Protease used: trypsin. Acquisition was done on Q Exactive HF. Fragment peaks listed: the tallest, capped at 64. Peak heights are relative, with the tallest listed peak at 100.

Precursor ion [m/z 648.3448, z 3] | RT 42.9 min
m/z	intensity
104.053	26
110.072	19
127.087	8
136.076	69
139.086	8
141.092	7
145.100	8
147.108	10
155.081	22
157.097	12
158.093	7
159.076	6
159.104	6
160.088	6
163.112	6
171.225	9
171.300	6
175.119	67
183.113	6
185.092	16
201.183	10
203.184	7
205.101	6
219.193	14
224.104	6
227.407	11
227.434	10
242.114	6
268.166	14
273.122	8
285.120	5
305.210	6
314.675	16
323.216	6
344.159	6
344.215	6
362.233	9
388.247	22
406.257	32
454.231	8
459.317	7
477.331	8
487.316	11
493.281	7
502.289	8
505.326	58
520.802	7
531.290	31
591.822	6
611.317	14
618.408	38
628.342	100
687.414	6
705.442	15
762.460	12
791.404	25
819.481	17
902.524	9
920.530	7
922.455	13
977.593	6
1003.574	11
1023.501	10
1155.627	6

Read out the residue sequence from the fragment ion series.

The precursor sits at m/z 648.3448 with charge 3+, so the neutral mass is 1942.013 Da.

Starting from water plus a proton (19.018), the y series reads from the C-terminus:
y1 175.119: +156.101 = R
y(n) 531.290: +356.171 = a gap, not read here
y(n) 628.342: +97.052 = P
y(n) 791.404: +163.062 = Y
y(n) 922.455: +131.051 = M
y(n) 1023.501: +101.046 = T
Beyond the last y ion, up to the whole peptide (MH+): 919.52 = a gap, not read here

b ions in order from the N-terminus, measured from a proton (1.007):
b1 406.257: +405.250 = T with the terminal +304.21
b2 505.326: +99.069 = V
b3 618.408: +113.082 = L/I
b4 705.442: +87.034 = S
b5 762.460: +57.018 = G
b6 819.481: +57.021 = G
b7 920.530: +101.049 = T

Result: [+304.2054]-TVLSGGTTMYP[356.171 Da]R, incomplete where a mass is shown. Leu and Ile weigh the same, so both are written L.

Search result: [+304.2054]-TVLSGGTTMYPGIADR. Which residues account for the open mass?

GIAD accounts for the 356.171 gap (calc. 356.170).
Calculated mass 1942.014 Da; observed 1942.013 Da.

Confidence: firm
Matched peaks: {"y6": 628.34, "imm(Y)": 136.08, "y1": 175.12, "b2": 505.33, "b3": 618.41, "b1": 406.26, "y5": 531.29, "imm(M)": 104.05, "y7": 791.40, "internal PG": 155.08, "b6": 819.48, "y6++": 314.68, "b4": 705.44, "internal PGI": 268.17, "y6-NH3": 611.32, "y8": 922.46, "b5": 762.46, "b8-H2O": 1003.57, "b2-H2O": 487.32, "y9": 1023.50, "b7-H2O": 902.52, "y2-NH3": 273.12, "internal PGIAD": 454.23, "a2": 477.33, "internal PG-CO": 127.09, "y1-NH3": 158.09, "b7": 920.53, "y3-NH3": 344.16, "tag ion": 305.21, "internal GT": 159.08}